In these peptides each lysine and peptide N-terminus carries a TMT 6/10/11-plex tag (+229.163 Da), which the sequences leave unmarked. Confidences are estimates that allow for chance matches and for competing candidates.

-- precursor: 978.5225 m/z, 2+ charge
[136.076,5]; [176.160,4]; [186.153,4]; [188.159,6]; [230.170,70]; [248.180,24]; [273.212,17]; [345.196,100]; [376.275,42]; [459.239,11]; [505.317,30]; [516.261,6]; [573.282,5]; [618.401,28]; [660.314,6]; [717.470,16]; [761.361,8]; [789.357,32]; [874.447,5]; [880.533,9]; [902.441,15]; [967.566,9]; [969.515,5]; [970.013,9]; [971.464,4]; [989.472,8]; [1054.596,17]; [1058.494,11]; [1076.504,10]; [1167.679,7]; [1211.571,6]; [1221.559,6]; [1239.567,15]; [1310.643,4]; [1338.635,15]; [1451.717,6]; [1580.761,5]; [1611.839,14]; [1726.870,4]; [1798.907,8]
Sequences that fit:
- DNGGSEISSYVIEK - confident
Molecular formula: C79[13C]8H140N18[15N]2O30 | Monoisotopic mass: 1955.0253 Da | Precursor error: +2.6 ppm | Explained intensity: 89% | Protein's organism: Drosophila melanogaster | Precursor neutral mass: 1955.030 Da | Order taken from the database: none
Matched peaks:
[136.076,5] Imm-Y; [176.160,4] ?; [186.153,4] ?; [188.159,6] ?; [230.170,70] intact tag; [248.180,24] ?; [273.212,17] ?; [345.196,100] b1; [376.275,42] y1; [459.239,11] b2; [505.317,30] y2; [516.261,6] b3; [573.282,5] b4; [618.401,28] y3; [660.314,6] b5; [717.470,16] y4; [761.361,8] a6; [789.357,32] b6; [874.447,5] a7; [880.533,9] y5; [902.441,15] b7; [967.566,9] y6; [969.515,5] parent-H2O++; [970.013,9] parent-NH3++; [971.464,4] b8-H2O; [989.472,8] b8; [1054.596,17] y7; [1058.494,11] b9-H2O; [1076.504,10] b9; [1167.679,7] y8; [1211.571,6] a10; [1221.559,6] b10-H2O; [1239.567,15] b10; [1310.643,4] a11; [1338.635,15] b11; [1451.717,6] b12; [1580.761,5] b13; [1611.839,14] y13; [1726.870,4] ?; [1798.907,8] ?

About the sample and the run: The specimen is from Drosophila melanogaster. The sample: run type: fraction series; strain: w1118; material: thorax (skeletal muscle), male; mixed conditions: age 1 week and 8 weeks; fraction: 7. Digestion enzyme: trypsin. Instrument: Orbitrap Fusion, HCD.